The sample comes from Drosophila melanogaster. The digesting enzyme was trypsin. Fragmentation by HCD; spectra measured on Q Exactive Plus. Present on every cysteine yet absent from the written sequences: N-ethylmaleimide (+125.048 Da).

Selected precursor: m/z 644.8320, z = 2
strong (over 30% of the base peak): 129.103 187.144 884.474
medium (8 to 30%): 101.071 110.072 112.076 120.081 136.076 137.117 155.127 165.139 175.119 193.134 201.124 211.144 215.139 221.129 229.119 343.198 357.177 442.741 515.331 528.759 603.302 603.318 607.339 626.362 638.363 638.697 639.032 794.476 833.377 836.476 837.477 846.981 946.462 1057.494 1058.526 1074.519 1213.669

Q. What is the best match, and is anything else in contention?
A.
#1 TIQLDDGYEVK[Label:13C(6)15N(2)]: high, 99%

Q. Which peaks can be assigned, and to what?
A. 187.144 a2; 215.139 b2; 528.759 y9-H2O++; 946.462 y8; 1074.519 y9; 101.071 immonium Q; 833.377 y7; 137.117 y1-H2O; 1057.494 y9-NH3; 155.127 y1; 343.198 b3; 136.076 immonium Y; 357.177 internal-QLD; 603.318 y5

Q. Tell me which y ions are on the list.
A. y1, y5, y7, y8 and y9.

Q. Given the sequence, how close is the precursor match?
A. m/z (calc) = 644.8292; error = +4.4 ppm.

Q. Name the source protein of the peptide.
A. Pre-mRNA-processing factor 19 (Prp19, Q7KLW9), residues 429 to 439.